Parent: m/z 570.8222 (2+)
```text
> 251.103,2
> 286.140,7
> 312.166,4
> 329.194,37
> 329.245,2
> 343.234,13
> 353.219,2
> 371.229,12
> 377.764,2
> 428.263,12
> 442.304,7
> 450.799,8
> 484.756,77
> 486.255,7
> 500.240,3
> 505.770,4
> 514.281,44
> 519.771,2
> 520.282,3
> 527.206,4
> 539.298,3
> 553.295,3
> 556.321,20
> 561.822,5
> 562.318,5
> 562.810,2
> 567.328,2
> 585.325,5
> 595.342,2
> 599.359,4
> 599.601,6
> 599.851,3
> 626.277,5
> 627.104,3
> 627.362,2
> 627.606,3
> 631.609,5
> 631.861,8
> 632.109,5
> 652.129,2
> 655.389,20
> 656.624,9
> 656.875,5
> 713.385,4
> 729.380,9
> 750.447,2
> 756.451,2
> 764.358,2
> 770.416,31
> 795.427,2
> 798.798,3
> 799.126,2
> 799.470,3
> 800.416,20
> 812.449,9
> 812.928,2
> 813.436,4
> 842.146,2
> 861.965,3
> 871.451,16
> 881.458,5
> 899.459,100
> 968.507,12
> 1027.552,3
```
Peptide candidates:
* LKEDVQVPGR | 99%
Modifications: none
Intensity explained: 56%
Backbone bonds with an ion: 7 of 9
Protein: Immunity MXAN-0049 protein domain-containing protein (MXAN_0847, Q1DE14)
Peaks accounted for:
329.194  y3
428.263  y4
556.321  y5
655.389  y6
770.416  y7
899.459  y8
1027.552  y9
514.281  y9^2
371.229  b3
486.255  b4
585.325  b5
713.385  b6
812.449  b7
312.166  y3-NH3
539.298  y5-NH3
505.770  y9-NH3^2
353.219  b3-H2O
795.427  b7-NH3
343.234  a3
561.822  precursor-H2O^2
562.318  precursor-H2O^2 13C
Apparently also in the isolation window: TAPAAGDDVPVK (2+), giving y4 442.304, y7 729.380, y8 800.416, y9 871.451, y10 968.507

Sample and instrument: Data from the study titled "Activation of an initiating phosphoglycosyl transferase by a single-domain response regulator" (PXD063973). This one is from Myxococcus xanthus DK 1622. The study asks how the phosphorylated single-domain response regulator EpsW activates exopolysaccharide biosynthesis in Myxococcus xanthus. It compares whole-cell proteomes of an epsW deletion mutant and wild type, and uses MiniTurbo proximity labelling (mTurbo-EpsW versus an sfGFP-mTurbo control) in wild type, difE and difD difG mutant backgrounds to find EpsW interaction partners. The sample: strain: DK1622 background; material: cells. The proteins were cleaved with trypsin. MS2 spectra: HCD, acquired on Orbitrap Exploris 480.